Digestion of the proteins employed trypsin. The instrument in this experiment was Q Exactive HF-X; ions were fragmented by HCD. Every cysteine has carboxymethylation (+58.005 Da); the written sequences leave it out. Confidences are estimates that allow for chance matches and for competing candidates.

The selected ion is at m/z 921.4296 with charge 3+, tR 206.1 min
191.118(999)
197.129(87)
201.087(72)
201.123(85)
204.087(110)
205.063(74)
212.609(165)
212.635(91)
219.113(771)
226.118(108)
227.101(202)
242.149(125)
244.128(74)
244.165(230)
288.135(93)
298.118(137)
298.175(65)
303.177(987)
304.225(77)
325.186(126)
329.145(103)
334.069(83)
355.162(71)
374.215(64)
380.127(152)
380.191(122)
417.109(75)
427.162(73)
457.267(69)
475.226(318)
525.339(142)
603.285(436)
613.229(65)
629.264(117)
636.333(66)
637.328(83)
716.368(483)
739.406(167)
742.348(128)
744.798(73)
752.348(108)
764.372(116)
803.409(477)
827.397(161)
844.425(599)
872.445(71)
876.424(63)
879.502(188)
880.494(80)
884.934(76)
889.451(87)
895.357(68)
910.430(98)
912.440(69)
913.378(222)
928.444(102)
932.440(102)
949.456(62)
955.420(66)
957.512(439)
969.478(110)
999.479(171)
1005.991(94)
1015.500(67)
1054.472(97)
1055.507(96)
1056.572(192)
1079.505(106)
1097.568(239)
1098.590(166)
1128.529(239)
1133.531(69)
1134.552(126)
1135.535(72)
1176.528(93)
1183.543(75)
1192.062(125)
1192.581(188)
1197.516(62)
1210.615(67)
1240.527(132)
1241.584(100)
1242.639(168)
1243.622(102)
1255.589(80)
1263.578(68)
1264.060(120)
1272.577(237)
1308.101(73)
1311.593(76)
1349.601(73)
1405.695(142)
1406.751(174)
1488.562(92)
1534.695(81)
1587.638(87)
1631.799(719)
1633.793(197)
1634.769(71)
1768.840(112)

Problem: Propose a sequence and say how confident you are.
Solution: FACN[Deamidated]GTVIEHPEYGEVIQLQGDQR
Assignment confidence: 98%

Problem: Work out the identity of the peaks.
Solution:
191.118 → a2+
303.177 → y2+
219.113 → b2+
1631.799 → y14+
844.425 → y7+
716.368 → y6+
957.512 → y8+
603.285 → y5+
475.226 → y4+
1272.577 → y22++
227.101 → int PE
1056.572 → y9+
1242.639 → y11+
827.397 → y7-NH3+
380.127 → b3+
1405.695 → y12+
1134.552 → y20++
242.149 → int IQ
1192.062 → y21++
380.191 → int IEH
1264.060 → y22-NH3++
1768.840 → y15+
1005.991 → y17++
201.123 → int TV
334.069 → int CN[Deamidated]G
884.934 → y15++
1308.101 → y23++
1135.535 → b20-H2O++
1263.578 → y22-H2O++
876.424 → y15-NH3++
949.456 → y16++

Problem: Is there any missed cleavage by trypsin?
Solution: Zero.

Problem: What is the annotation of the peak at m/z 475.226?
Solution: At m/z 475.226: y4+, corresponding to the last 4 residues (GDQR), charge 1+.